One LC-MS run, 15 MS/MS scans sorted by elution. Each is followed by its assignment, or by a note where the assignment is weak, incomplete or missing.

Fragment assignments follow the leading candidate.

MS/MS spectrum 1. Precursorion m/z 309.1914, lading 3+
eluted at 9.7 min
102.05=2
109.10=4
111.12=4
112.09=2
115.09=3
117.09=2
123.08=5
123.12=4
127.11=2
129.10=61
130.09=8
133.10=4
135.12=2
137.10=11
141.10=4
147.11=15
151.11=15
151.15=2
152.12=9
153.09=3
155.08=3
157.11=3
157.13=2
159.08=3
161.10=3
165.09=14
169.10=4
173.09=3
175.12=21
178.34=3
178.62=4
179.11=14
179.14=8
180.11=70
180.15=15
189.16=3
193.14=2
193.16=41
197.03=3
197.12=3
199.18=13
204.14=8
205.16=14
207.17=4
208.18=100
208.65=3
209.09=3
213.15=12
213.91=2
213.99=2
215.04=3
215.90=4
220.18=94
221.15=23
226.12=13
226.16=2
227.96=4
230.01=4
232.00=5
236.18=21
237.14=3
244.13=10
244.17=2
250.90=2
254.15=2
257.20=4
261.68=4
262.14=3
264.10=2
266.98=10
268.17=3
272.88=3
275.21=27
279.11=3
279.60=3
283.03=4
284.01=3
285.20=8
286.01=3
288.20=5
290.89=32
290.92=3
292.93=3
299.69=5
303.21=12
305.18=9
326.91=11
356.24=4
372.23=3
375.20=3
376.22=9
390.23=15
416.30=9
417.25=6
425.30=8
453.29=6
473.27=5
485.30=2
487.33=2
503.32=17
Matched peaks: imm R-NH3 112.09; y1-H2O 129.10; y1-NH3 130.09; y1 147.11; y2 204.14; y5++ 237.14; b2-NH3 268.17; b2 285.20; y3 305.18; y4 376.22; b8++ 390.23; a4 425.30; b4 453.29; y5 473.27
Peptide: RKPAPATGK
Conf.: 90%
Formula: C40H72N14O11; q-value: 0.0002; Taxon: Vibrio cholerae; Neutral mass: 924.552 Da

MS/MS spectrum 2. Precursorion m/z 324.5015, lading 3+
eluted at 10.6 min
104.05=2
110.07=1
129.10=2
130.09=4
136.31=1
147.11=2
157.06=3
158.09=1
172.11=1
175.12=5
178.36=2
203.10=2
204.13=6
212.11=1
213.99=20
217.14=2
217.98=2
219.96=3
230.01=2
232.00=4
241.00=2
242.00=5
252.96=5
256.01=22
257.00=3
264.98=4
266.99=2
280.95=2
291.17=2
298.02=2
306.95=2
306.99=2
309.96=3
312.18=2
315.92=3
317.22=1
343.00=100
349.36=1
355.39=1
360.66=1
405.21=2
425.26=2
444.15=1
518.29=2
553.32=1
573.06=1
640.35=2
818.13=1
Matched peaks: imm H 110.07; y1-NH3 158.09; y1 175.12; b2 203.10; y2 312.18; y3 425.26; y4 553.32; y5 640.35
Peptide: TTESQIHR
Conf.: 90%
Formula: C39H66N14O15; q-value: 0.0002; Taxon: Vibrio cholerae; Neutral mass: 970.483 Da

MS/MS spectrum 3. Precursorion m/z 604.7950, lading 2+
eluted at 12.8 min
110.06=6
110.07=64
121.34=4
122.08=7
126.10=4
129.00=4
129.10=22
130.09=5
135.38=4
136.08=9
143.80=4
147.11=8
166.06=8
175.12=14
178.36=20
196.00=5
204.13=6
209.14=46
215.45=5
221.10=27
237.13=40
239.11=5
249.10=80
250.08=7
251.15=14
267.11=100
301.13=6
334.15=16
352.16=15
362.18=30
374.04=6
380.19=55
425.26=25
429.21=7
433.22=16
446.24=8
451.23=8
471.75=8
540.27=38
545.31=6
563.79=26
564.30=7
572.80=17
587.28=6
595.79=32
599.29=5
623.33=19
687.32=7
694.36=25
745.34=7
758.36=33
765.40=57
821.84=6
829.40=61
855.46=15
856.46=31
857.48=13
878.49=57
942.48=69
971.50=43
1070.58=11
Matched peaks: imm H 110.07; y1 175.12; a2 239.11; b2-H2O 249.10; HL internal 251.15; b2 267.11; b3-H2O 362.18; b3 380.19; y3 425.26; b4-H2O 433.22; b4 451.23; y8++ 471.75; y9++ 540.27; p-CH4SO++ 572.80; p-H2O++ 595.79; y5-CH4SO 623.33; y5 687.32; y6-CH4SO 694.36; y6 758.36; y7-CH4SO 765.40; y7 829.40; y8-CH4SO 878.49; y8 942.48
Peptide: EHLAAM(ox)DHLR
Conf.: 99%
Formula: C50H81N17O16S; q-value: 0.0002; Taxon: Vibrio cholerae; Neutral mass: 1207.575 Da

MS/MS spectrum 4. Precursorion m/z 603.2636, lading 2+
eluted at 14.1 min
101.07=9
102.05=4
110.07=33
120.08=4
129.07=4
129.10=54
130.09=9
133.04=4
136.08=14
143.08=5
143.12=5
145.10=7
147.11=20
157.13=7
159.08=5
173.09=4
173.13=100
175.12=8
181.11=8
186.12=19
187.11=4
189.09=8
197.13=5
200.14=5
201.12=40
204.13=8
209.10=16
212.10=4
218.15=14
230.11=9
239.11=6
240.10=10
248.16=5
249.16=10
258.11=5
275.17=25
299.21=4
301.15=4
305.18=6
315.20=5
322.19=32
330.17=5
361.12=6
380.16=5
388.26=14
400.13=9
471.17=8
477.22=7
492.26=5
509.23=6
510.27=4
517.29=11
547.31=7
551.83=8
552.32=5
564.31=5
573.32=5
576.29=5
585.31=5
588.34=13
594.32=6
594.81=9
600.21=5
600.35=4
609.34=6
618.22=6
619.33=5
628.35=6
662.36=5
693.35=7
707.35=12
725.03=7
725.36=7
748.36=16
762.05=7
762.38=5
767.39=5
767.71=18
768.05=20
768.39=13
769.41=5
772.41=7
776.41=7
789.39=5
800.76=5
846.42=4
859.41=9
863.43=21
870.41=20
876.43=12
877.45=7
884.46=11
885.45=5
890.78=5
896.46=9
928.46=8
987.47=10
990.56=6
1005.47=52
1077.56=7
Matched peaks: y1-H2O 129.10; y1-NH3 130.09; imm C(cam) 133.04; imm Y 136.08; y1 147.11; b2 189.09; y2-H2O 200.14; y2-NH3 201.12; y2 218.15; y8-CH4SO++ 477.22; y8++ 509.23; y5 547.31; y6 707.35; y7 870.41
Peptide: STM(ox)YC(cam)TDIAK
Conf.: 90%
Formula: C49H80N12O19S2; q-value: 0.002; Taxon: Vibrio cholerae; Neutral mass: 1204.513 Da

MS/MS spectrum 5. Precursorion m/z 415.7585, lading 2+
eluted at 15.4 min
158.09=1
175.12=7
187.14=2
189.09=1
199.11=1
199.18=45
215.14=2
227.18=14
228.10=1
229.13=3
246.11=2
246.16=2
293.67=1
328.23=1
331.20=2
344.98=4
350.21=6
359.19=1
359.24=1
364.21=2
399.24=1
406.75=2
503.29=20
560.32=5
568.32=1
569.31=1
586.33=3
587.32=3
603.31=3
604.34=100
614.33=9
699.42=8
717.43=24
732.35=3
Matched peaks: y1-NH3 158.09; y1 175.12; IT-CO internal 187.14; TS internal 189.09; a2 199.18; IT internal 215.14; b2 227.18; TSG-H2O internal 228.10; y2-NH3 229.13; TSG internal 246.11; y2 246.16; y6-H2O++ 293.67; b3 328.23; y7-H2O++ 350.21; ITSG internal 359.19; y3 359.24; y4-NH3 399.24; p-H2O++ 406.75; y5 503.29; y6-H2O 586.33; y6-NH3 587.32; y6 604.34; y7-H2O 699.42; y7 717.43
Peptide: LITSGIAR
Conf.: 90%
Alternative assignments: ILTSGLAR (5%)
The sequence fits with Ile and with Leu.
Formula: C36H67N11O11; Neutral mass: 829.502 Da

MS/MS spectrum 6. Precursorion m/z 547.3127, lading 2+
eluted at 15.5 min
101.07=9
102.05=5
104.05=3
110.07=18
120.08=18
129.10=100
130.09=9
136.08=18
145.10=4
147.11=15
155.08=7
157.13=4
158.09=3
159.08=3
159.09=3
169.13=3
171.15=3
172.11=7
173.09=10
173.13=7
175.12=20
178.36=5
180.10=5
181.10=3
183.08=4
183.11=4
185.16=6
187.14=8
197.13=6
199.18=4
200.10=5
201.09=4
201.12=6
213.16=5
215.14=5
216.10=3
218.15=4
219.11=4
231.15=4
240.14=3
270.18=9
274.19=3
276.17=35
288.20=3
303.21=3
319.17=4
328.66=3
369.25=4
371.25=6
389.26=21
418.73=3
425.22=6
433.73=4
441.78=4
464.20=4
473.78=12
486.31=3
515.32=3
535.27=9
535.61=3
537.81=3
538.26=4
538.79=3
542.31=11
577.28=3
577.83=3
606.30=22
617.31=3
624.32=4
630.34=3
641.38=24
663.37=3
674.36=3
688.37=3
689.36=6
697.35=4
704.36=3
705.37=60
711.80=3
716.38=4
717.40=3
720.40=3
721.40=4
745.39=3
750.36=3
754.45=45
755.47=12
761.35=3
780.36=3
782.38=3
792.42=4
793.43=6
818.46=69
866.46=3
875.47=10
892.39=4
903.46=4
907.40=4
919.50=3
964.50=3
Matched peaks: imm M 104.05; imm F 120.08; y1-NH3 158.09; y1 175.12; y2 274.19; b2 276.17; b3-H2O 371.25; b3 389.26; y8-CH4SO++ 441.78; y8++ 473.78; y4 535.27; y5-CH4SO 542.31; y5 606.30; y6-CH4SO 641.38; y6 705.37; y7-CH4SO 754.45; y7 818.46; b8 919.50
Peptide: FKIVANM(ox)VR
Conf.: 99%
Formula: C49H84N14O12S; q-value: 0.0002; Taxon: Vibrio cholerae; Neutral mass: 1092.611 Da

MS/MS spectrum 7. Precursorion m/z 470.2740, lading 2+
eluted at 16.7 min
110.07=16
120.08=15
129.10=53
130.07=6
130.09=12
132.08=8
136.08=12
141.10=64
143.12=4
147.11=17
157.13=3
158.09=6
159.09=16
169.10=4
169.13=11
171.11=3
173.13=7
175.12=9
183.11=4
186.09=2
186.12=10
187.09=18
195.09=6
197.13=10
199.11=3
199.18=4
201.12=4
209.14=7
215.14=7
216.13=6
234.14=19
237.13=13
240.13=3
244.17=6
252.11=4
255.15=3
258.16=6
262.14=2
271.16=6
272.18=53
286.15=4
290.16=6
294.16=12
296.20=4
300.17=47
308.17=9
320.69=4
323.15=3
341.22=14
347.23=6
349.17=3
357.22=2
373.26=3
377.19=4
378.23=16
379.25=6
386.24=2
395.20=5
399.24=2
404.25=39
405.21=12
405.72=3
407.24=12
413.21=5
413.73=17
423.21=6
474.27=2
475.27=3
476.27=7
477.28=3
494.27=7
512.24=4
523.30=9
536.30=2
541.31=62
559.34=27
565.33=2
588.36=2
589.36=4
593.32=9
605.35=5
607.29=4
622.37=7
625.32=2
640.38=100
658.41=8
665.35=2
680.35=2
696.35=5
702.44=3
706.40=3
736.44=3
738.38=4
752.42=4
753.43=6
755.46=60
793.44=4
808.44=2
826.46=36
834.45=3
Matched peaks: imm H 110.07; y1-H2O 129.10; y1-NH3 130.09; y1 147.11; y2-H2O 216.13; y2 234.14; y5++ 271.16; b2 286.15; y3 347.23; y4-H2O 386.24; b3 399.24; y4 404.25; y5-H2O 523.30; b4 536.30; y5 541.31; a5 565.33; b5 593.32; b6 706.40; b7 793.44
Peptide: ERIHGISK
Conf.: 60%
Alternative assignments: ERIGHISK (15%)
Two adjacent residues could be the other way round.
Neutral mass: 938.533 Da
Likely interfering peptide: GKPVWVVR (2+, m/z 470.79): y1 175.12; b2 186.12; y3 373.26; y4 559.34; y5 658.41; y6 755.46

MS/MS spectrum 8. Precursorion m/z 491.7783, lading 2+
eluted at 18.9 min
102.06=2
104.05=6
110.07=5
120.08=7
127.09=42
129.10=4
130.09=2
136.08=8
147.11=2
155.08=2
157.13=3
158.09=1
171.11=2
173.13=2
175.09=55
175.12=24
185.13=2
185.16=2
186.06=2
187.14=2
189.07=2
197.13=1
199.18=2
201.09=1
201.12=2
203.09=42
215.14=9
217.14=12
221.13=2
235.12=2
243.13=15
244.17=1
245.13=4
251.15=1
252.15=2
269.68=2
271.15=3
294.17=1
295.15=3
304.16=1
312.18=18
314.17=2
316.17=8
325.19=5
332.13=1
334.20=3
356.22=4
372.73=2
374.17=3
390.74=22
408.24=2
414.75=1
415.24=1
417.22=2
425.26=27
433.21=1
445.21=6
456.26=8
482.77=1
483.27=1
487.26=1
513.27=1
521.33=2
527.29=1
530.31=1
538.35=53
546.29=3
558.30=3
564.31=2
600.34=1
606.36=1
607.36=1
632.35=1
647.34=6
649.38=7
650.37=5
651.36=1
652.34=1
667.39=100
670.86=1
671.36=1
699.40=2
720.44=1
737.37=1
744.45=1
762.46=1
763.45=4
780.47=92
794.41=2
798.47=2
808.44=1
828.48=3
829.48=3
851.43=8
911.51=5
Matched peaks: imm E 102.06; imm M 104.05; imm H 110.07; y1-NH3 158.09; a2 175.09; y1 175.12; b2 203.09; IE-CO internal 215.14; MI-CO internal 217.14; IE internal 243.13; MI internal 245.13; LH internal 251.15; y4++ 269.68; y2-H2O 294.17; y2-NH3 295.15; y2 312.18; b3 316.17; y5-H2O++ 325.19; y5++ 334.20; IEL internal 356.22; MIE internal 374.17; y6++ 390.74; y3-NH3 408.24; a4 417.22; y3 425.26; b4 445.21; y7++ 456.26; p-H2O++ 482.77; p-H2O++ 13C 483.27; MIEL internal 487.26; a5 530.31; y4 538.35; b5 558.30; y5-H2O 649.38; y5-NH3 650.37; y5 667.39; y6-H2O 762.46; y6-NH3 763.45; y6 780.47; b7 808.44; y7 911.51
Peptide: AMIELLHR
Conf.: 99%
Formula: C43H75N13O11S; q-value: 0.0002; Taxon: Vibrio cholerae; Neutral mass: 981.542 Da

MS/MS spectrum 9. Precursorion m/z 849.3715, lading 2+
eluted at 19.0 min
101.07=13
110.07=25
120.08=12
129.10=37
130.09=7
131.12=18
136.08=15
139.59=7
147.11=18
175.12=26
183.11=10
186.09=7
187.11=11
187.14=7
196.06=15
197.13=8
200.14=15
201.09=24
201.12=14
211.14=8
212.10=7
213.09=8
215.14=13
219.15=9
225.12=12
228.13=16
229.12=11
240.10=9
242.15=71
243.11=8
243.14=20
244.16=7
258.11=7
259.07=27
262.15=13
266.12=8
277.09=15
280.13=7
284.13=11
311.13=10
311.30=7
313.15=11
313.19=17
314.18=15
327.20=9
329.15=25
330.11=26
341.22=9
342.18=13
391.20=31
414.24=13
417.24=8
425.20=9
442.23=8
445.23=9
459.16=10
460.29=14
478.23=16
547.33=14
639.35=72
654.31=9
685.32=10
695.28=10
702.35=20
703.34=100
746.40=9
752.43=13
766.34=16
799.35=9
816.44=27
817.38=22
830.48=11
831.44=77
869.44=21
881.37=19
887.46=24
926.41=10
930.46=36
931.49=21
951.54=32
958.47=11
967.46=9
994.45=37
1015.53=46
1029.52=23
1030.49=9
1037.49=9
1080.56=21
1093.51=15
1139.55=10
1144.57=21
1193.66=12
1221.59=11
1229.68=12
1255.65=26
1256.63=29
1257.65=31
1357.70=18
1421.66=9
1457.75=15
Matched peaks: imm Q 101.07; y1 175.12; b2-CH4SO 213.09; b2-H2O 259.07; b2 277.09; b3-CH4SO 284.13; b3-H2O 330.11; y3 417.24; b4-H2O 459.16; y6-CH4SO 702.35; y6 766.34; b7-H2O 799.35; b7 817.38; y7 881.37; y8-CH4SO 930.46; y8 994.45; y9-CH4SO 1029.52; y9 1093.51; y10 1221.59; y12 1421.66
Peptide: EM(ox)AEQVLDSM(ox)DLER
Conf.: 90%
Formula: C67H112N18O29S2; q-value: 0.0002; Taxon: Vibrio cholerae; Neutral mass: 1696.728 Da
Likely interfering peptide: LQAELEGAALPQSPM(ox)K (2+, m/z 849.94): y1 147.11; b2 242.15; b3 313.19; y3 391.20; b4 442.23; y4 478.23; y6 703.34; y8 887.46; y10 1015.53; y11 1144.57; y12 1257.65

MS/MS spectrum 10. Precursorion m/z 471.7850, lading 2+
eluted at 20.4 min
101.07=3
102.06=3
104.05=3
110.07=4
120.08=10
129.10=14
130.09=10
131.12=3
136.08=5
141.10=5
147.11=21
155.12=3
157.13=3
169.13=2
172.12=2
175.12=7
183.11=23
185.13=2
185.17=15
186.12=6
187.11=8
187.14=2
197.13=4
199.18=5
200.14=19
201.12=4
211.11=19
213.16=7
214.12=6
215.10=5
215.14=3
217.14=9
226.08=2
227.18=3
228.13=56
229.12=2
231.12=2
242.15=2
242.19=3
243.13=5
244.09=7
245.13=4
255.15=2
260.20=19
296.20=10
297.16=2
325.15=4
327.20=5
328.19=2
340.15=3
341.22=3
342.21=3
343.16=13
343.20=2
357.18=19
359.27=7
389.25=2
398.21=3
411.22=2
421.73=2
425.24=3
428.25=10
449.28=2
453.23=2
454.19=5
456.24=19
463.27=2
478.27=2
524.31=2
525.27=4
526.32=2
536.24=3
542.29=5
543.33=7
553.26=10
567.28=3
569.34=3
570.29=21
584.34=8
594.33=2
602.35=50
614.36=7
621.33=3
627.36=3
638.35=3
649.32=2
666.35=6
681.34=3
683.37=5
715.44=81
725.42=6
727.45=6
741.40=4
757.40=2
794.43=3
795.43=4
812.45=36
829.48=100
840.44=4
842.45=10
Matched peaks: imm E 102.06; y1-H2O 129.10; y1-NH3 130.09; y1 147.11; VI-CO internal 185.17; NV-CO internal 186.12; a2 200.14; b2-NH3 211.11; VI internal 213.16; NV internal 214.12; IE-CO internal 215.14; EN-H2O internal 226.08; b2 228.13; y2-H2O 242.19; IE internal 243.13; EN internal 244.09; y2 260.20; ENV-H2O internal 325.15; NVI internal 327.20; b3 341.22; ENV internal 343.16; NIE internal 357.18; y3 359.27; b4-NH3 453.23; p-NH3++ 463.27; b5-NH3 567.28; y5-H2O 584.34; y5 602.35; b6-NH3 666.35; b6 683.37; y6 715.44; y7-NH3 812.45; y7 829.48
Peptide: INIENVIK
Conf.: 99%
Formula: C42H75N11O13; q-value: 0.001; Taxon: Vibrio cholerae; Neutral mass: 941.555 Da
Likely interfering peptide: DVLAGLTPR (2+, m/z 471.28): y1 175.12; b2 215.10; b3 328.19; y5 543.33; y6 614.36; y7 727.45

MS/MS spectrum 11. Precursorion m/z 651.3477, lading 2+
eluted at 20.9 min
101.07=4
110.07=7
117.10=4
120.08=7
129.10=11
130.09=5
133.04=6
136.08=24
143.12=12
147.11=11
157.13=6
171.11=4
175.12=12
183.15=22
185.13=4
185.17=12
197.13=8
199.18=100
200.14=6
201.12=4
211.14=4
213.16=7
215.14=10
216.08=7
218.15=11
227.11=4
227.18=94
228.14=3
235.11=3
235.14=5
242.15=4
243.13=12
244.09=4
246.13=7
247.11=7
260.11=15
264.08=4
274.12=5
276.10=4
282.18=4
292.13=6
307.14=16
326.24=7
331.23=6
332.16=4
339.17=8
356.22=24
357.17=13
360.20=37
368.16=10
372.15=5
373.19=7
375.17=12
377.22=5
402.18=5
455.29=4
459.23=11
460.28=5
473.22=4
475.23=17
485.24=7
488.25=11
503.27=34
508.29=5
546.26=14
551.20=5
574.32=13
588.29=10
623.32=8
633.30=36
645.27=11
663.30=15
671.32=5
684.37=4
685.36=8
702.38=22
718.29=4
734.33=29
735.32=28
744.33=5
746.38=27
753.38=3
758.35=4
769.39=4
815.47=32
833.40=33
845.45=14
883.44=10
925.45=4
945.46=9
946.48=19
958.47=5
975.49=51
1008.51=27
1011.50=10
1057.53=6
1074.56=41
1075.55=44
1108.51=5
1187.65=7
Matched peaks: y1-H2O 129.10; y1-NH3 130.09; imm C(cam) 133.04; y1 147.11; a2 199.18; b2 227.18; y2 307.14; b3 356.22; LEIV internal 455.29; y4 503.27; y5 663.30; y6 734.33; y7 833.40; y8 946.48; y9-H2O 1057.53
Peptide: LLEIVAC(cam)PVC(cam)K
Conf.: 90%
Formula: C57H100N14O16S2; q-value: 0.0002; Taxon: Vibrio cholerae; Neutral mass: 1300.681 Da
Likely interfering peptide: ILVC(cam)IQNEIAK (2+, m/z 650.87): y2 218.15; b3 326.24; y3 331.23; y5 574.32; y6 702.38; y7 815.47; y8 975.49; y9 1074.56; y10 1187.65

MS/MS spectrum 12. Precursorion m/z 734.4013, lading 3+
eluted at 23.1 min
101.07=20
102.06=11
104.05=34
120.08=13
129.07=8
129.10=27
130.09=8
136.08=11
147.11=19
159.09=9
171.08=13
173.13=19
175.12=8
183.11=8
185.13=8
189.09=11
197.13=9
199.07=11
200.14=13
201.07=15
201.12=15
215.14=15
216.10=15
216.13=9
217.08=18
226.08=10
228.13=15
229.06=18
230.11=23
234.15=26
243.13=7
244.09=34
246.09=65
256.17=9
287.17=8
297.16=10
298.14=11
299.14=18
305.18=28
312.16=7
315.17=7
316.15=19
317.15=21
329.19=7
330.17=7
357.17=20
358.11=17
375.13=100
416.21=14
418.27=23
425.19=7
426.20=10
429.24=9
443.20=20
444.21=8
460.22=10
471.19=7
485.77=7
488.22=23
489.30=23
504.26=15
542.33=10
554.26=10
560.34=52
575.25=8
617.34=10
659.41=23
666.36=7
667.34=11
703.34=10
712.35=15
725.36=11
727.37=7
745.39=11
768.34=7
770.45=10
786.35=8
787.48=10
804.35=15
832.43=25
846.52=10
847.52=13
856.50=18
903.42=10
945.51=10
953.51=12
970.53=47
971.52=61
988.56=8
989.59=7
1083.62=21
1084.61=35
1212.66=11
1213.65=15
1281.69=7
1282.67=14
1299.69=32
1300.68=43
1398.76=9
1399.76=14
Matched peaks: imm Q 101.07; imm E 102.06; a2 173.13; y1 175.12; b2-H2O 183.11; b2 201.12; b3-H2O 298.14; b3 316.15; b4 429.24; y5 504.26; y6 617.34; y7 745.39; y8 832.43; y9 945.51; b19++ 970.53
Peptide: SIDILADKTGELLSQINAGSR
Conf.: 90%
Formula: C93H161N27O34; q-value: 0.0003; Taxon: Vibrio cholerae; Neutral mass: 2200.182 Da

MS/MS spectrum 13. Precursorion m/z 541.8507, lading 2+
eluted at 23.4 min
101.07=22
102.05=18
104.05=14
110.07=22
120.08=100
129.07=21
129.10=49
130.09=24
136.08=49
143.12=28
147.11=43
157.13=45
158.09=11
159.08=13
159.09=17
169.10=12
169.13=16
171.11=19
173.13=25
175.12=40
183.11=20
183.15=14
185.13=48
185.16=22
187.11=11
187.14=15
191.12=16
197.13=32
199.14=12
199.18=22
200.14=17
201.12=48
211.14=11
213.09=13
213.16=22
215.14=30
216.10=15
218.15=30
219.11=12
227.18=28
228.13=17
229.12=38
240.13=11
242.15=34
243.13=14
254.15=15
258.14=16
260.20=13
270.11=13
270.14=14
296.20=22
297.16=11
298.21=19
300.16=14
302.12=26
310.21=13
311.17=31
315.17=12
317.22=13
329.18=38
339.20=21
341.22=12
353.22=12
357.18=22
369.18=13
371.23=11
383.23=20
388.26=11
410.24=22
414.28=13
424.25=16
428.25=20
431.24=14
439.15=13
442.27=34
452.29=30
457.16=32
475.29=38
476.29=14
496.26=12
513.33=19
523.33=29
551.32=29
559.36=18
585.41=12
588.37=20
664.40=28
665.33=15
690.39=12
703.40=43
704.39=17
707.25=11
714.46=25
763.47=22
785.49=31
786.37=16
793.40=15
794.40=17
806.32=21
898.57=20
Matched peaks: imm E 102.05; a2 157.13; y1-NH3 158.09; y1 175.12; b2 185.13; b3 298.21; y5 585.41; y6 714.46; y7 785.49; y8 898.57
Peptide: LALAEIIALR
Conf.: 90%
Formula: C50H91N13O13; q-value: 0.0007; Taxon: Vibrio cholerae; Neutral mass: 1081.687 Da

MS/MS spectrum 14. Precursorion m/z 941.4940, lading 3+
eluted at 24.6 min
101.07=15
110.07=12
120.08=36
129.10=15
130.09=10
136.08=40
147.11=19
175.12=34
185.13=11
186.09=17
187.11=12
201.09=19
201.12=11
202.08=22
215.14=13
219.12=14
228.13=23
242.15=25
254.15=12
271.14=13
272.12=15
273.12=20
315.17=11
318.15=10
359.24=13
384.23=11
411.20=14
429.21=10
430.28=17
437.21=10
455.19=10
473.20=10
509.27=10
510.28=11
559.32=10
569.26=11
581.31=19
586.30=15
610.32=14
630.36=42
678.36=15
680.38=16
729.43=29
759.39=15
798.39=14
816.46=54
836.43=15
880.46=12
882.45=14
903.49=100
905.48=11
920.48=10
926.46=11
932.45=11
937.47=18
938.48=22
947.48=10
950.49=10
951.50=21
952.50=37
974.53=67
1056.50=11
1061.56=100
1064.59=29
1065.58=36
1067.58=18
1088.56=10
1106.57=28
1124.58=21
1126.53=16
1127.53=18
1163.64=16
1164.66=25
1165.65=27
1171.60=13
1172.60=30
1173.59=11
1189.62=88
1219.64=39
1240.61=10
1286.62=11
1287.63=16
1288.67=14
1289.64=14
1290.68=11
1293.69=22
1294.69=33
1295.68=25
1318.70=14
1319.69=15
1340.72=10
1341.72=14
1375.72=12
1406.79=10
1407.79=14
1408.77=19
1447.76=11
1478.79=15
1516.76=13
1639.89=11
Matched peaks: imm Q 101.07; imm H 110.07; y1 175.12; IA internal 185.13; SV internal 187.11; AE internal 201.09; SI internal 201.12; NS internal 202.08; b2 228.13; AAV internal 242.15; AEA internal 272.12; NSI internal 315.17; y3 359.24; b4-H2O 411.20; b4 429.21; y4 430.28; HDAL internal 437.21; y5 559.32; y12-H2O++ 586.30; b12++ 610.32; y6 630.36; y7 729.43; b15-NH3++ 759.39; y8 816.46; y9 903.49; b19-H2O++ 951.50; y10 974.53; y11 1061.56; b11-H2O 1088.56; b11 1106.57; y12-H2O 1171.60; y12-NH3 1172.60; y12 1189.62; b12 1219.64; y26-NH3++ 1289.64; b13 1318.70; y14 1375.72; b14 1447.76; b15-H2O 1516.76
Peptide: INNSIAAVHDALVESVQSASSVAEAAIR
Conf.: 99%
Formula: C119H200N36O43; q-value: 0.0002; Taxon: Vibrio cholerae; Neutral mass: 2821.460 Da
Likely interfering peptide: AAQILSEEYGVASDVYSVTSFNELAR (3+, m/z 940.46): b3 271.14; b4 384.23; y7 836.43; y8 937.47

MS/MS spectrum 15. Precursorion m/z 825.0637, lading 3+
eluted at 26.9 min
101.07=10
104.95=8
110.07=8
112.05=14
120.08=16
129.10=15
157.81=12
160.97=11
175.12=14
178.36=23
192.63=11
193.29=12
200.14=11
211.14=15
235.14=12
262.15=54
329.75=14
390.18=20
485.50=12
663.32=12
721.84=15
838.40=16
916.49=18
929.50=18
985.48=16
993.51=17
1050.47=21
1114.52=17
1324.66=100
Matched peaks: a1 101.07; imm F 120.08; y1 175.12; PL internal 211.14; y2 262.15; b3 390.18; y7 838.40; y8 985.48; b9 1050.47; y9 1114.52; y11 1324.66
Peptide: QNFITNGM(ox)QVPLEFNLAYDSR
Conf.: 90%
Formula: C109H165N29O35S; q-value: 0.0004; Taxon: Vibrio cholerae; Neutral mass: 2472.169 Da

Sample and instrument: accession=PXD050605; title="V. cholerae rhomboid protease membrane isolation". Species of origin: Vibrio cholerae O1 biovar El Tor str. N16961. Recorded for this sample: strain: N16961; material: membrane fraction; fraction: gel band 10. The peptides result from digestion with trypsin. Source instrument: Orbitrap Fusion Lumos.